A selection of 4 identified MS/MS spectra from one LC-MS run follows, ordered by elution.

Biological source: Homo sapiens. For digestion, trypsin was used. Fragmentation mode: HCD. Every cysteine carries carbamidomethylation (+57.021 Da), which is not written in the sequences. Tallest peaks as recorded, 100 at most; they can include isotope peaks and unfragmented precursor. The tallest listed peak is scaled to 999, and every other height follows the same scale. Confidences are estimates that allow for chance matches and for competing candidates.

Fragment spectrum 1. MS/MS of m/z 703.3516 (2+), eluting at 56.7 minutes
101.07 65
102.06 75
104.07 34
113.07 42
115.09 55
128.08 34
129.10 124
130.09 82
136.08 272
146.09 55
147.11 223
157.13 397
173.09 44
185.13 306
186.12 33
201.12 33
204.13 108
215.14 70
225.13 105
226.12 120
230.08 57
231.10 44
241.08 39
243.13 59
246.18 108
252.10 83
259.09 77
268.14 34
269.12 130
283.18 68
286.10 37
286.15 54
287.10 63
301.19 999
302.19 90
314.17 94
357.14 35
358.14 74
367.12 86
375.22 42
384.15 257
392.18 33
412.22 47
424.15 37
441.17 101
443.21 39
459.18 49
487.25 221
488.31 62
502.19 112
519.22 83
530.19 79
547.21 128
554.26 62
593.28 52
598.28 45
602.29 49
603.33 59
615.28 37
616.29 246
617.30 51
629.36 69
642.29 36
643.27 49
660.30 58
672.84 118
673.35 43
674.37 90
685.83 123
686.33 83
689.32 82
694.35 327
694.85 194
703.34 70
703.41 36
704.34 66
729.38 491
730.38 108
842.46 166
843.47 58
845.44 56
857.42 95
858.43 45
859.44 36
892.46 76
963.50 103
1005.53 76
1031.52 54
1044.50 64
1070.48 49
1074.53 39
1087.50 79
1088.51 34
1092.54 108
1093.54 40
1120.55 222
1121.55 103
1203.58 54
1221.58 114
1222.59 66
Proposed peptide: QR[+0.9840]DYILEGEPGK (firm, 99%)
PTMs: citrullination on R2
Chemical formula: C61H96N16O22
Calculated mass: 1404.6885 Da
Bond coverage: 9 of 11
Taxon: Homo sapiens
Peaks accounted for: 101.07: a1; 102.06: immonium E; 129.10: y1-H2O; 130.09: y1-NH3; 136.08: immonium Y; 147.11: y1; 186.12: y2-H2O; 204.13: y2; 215.14: int(LE-CO); 243.13: int(LE); 268.14: b2-H2O; 269.12: b2-NH3; 283.18: y3-H2O; 286.15: b2; 301.19: y3; 302.19: y3 isotope; 384.15: b3-NH3; 392.18: int(DYI); 412.22: y4-H2O; 487.25: y5; 547.21: b4-NH3; 598.28: y6-H2O; 616.29: y6; 617.30: y6 isotope; 660.30: b5-NH3; 694.35: parent-H2O++; 694.85: parent-H2O++ isotope; 729.38: y7; 730.38: y7 isotope; 842.46: y8; 843.47: y8 isotope; 1005.53: y9; 1087.50: b9-H2O; 1088.51: b9-H2O isotope; 1120.55: y10; 1121.55: y10 isotope

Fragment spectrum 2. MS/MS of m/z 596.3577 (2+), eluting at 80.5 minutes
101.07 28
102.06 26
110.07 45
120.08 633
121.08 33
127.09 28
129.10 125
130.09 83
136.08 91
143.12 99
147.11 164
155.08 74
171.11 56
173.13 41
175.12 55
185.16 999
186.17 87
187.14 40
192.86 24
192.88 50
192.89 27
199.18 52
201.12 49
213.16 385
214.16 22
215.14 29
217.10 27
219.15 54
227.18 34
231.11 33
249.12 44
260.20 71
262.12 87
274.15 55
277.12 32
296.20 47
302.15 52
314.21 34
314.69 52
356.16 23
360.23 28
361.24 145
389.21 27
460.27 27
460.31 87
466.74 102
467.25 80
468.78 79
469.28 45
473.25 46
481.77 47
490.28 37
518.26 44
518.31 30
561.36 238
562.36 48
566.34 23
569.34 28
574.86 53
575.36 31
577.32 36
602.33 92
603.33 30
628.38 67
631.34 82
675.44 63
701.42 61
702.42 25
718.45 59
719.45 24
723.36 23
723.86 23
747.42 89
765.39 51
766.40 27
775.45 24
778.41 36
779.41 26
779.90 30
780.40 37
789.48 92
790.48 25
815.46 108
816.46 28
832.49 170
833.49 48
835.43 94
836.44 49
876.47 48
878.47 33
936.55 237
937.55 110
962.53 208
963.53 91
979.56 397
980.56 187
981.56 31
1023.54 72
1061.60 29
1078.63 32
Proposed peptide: LVFNR[+0.9840]TVTLK (firm, 99%)
PTMs: citrullination on R5
Chemical formula: C55H94N14O15
Calculated mass: 1190.7023 Da
Bond coverage: 9 of 9
Taxon: Homo sapiens
Peaks accounted for: 120.08: immonium F; 121.08: immonium F isotope; 129.10: y1-H2O; 130.09: y1-NH3; 147.11: y1; 173.13: int(TV-CO); 185.16: a2; 186.17: a2 isotope; 187.14: int(TL-CO); 201.12: int(TV); 213.16: b2; 214.16: b2 isotope; 215.14: int(TL); 260.20: y2; 262.12: int(FN); 296.20: int(VTL-H2O); 314.21: int(VTL); 360.23: b3; 361.24: y3; 460.31: y4; 481.77: y8-NH3++; 490.28: y8++; 561.36: y5; 562.36: y5 isotope; 701.42: y6-NH3; 702.42: y6-NH3 isotope; 718.45: y6; 719.45: y6 isotope; 815.46: y7-NH3; 816.46: y7-NH3 isotope; 832.49: y7; 833.49: y7 isotope; 962.53: y8-NH3; 963.53: y8-NH3 isotope; 979.56: y8; 980.56: y8 isotope; 981.56: y8 2nd isotope; 1061.60: y9-NH3; 1078.63: y9

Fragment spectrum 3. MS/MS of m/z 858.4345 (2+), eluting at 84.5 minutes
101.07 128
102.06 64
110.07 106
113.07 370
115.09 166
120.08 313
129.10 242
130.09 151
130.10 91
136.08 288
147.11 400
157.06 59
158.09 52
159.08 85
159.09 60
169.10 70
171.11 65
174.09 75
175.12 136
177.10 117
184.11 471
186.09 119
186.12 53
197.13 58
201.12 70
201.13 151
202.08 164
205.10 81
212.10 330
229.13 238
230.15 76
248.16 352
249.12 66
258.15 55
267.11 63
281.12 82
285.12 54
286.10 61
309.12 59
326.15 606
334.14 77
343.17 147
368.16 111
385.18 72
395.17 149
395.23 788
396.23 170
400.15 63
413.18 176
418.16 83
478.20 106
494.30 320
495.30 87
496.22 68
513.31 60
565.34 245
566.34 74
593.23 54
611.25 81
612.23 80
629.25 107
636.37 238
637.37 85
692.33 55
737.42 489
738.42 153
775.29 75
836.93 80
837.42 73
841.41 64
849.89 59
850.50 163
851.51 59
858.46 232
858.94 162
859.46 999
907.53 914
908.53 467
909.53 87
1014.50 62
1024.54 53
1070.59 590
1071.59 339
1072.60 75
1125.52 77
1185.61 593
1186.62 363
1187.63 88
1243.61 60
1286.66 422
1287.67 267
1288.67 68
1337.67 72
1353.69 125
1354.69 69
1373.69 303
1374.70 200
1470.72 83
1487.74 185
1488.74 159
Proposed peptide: R[+0.9840]ANSTDYGLTAAVFTK (firm, 99%)
PTMs: citrullination on R1
Chemical formula: C75H118N20O26
Calculated mass: 1714.8526 Da
Bond coverage: 14 of 15
Taxon: Homo sapiens
Peaks accounted for: 120.08: immonium F; 129.10: y1-H2O; 130.09: y1-NH3; 130.10: a1; 136.08: immonium Y; 147.11: y1; 158.09: int(AN-CO); 171.11: int(GL); 174.09: int(NS-CO); 186.09: int(AN); 201.13: a2; 202.08: int(NS); 212.10: b2-NH3; 229.13: b2; 230.15: y2-H2O; 248.16: y2; 249.12: int(FT); 326.15: b3-NH3; 343.17: b3; 395.23: y3; 396.23: y3 isotope; 413.18: b4-NH3; 418.16: int(NSTD); 494.30: y4; 495.30: y4 isotope; 565.34: y5; 566.34: y5 isotope; 629.25: b6-NH3; 636.37: y6; 637.37: y6 isotope; 737.42: y7; 738.42: y7 isotope; 850.50: y8; 851.51: y8 isotope; 907.53: y9; 908.53: y9 isotope; 909.53: y9 2nd isotope; 1070.59: y10; 1071.59: y10 isotope; 1072.60: y10 2nd isotope; 1185.61: y11; 1186.62: y11 isotope; 1187.63: y11 2nd isotope; 1286.66: y12; 1287.67: y12 isotope; 1288.67: y12 2nd isotope; 1373.69: y13; 1374.70: y13 isotope; 1470.72: y14-NH3; 1487.74: y14; 1488.74: y14 isotope

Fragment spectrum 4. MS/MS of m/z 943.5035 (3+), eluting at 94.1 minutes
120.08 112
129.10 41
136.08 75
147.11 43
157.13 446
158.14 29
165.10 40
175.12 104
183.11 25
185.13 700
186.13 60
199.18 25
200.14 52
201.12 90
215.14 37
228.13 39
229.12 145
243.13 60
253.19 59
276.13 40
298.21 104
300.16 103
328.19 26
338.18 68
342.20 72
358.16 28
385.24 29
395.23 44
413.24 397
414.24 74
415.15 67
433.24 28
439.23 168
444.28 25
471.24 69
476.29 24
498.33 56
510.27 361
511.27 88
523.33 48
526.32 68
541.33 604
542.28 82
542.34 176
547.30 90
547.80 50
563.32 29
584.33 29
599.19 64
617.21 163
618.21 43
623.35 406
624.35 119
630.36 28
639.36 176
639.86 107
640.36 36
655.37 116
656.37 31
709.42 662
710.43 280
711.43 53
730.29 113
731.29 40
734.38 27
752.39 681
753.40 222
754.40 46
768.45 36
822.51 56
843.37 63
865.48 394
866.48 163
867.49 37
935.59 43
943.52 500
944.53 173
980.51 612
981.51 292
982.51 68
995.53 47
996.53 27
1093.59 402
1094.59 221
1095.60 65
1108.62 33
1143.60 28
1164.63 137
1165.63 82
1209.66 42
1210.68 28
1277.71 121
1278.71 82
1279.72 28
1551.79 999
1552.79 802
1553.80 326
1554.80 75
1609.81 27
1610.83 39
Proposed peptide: [+43.0058]-MLREYQELMSVKLALDIEIATYR (good, 90%)
PTMs: carbamylation on the N-terminus
Chemical formula: C125H206N32O38S2
Calculated mass: 2827.4612 Da
Bond coverage: 11 of 22
Taxon: Homo sapiens
Peaks accounted for: 136.08: immonium Y; 157.13: int(LA-CO); 158.14: int(LA-CO) isotope; 175.12: y1; 185.13: int(LA); 186.13: int(LA) isotope; 201.12: int(LD-CO); 215.14: int(EL-CO); 229.12: int(LD); 243.13: int(EL); 298.21: int(LAL); 300.16: int(ALD); 338.18: y2; 342.20: int(LDI); 358.16: int(DIE); 413.24: int(LALD); 414.24: int(LALD) isotope; 433.24: y7++; 439.23: y3; 471.24: int(LDIE); 510.27: y4; 511.27: y4 isotope; 547.30: y9++; 547.80: y9++ isotope; 623.35: y5; 624.35: y5 isotope; 630.36: y11-H2O++; 639.36: y11++; 639.86: y11++ isotope; 640.36: y11++ 2nd isotope; 734.38: y6-H2O; 752.39: y6; 753.40: y6 isotope; 754.40: y6 2nd isotope; 865.48: y7; 866.48: y7 isotope; 867.49: y7 2nd isotope; 980.51: y8; 981.51: y8 isotope; 982.51: y8 2nd isotope; 1093.59: y9; 1094.59: y9 isotope; 1095.60: y9 2nd isotope; 1164.63: y10; 1165.63: y10 isotope; 1277.71: y11; 1278.71: y11 isotope; 1279.72: y11 2nd isotope